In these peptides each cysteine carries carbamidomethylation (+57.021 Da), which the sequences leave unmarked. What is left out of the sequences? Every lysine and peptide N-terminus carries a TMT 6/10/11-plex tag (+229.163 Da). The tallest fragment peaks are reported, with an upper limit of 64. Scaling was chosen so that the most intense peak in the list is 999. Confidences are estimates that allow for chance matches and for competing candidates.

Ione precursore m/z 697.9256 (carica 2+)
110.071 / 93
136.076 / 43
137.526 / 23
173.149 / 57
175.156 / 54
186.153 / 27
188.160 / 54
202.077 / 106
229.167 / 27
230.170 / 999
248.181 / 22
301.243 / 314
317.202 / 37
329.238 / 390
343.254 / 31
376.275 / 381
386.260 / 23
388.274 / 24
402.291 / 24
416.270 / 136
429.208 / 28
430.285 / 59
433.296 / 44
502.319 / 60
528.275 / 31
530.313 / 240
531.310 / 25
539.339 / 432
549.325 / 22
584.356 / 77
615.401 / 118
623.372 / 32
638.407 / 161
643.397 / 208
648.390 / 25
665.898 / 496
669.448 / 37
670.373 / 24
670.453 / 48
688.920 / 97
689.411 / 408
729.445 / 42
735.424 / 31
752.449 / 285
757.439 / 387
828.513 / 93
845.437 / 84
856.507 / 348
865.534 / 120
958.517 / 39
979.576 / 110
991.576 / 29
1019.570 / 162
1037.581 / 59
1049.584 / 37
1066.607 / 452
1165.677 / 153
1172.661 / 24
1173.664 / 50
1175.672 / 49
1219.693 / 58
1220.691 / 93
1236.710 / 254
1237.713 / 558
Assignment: VSNLNVYK (99%)
Modifications: only the fixed ones
Calculated mass: 1393.8335 Da
Mass error: +2.3 ppm
Intensity explained: 68%
Bond coverage: 7 of 7
Source protein: Uncharacterized protein (EU348_12465, A0A411DNK6)
Residues: 117-124
Order not fixed by the main ion series: none
Fragment ions: 376.275 is y1 | 539.339 is y2 | 638.407 is y3 | 752.449 is y4 | 865.534 is y5 | 979.576 is y6 | 1066.607 is y7 | 329.238 is b1 | 416.270 is b2 | 530.313 is b3 | 643.397 is b4 | 757.439 is b5 | 856.507 is b6 | 1019.570 is b7 | 735.424 is y4-NH3 | 1049.584 is y7-NH3 | 301.243 is a1 | 388.274 is a2 | 502.319 is a3 | 615.401 is a4 | 729.445 is a5 | 828.513 is a6 | 991.576 is a7 | 688.920 is p-H2O++ | 689.411 is p-NH3++ | 429.208 is SNLN internal | 136.076 is imm(Y) | 230.170 is tag ion

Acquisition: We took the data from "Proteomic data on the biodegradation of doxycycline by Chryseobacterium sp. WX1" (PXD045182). The biological source of the sample is Chryseobacterium sp. P567. Protease used: trypsin. The measurements used Orbitrap Exploris 480 as the mass spectrometer and HCD for fragmentation.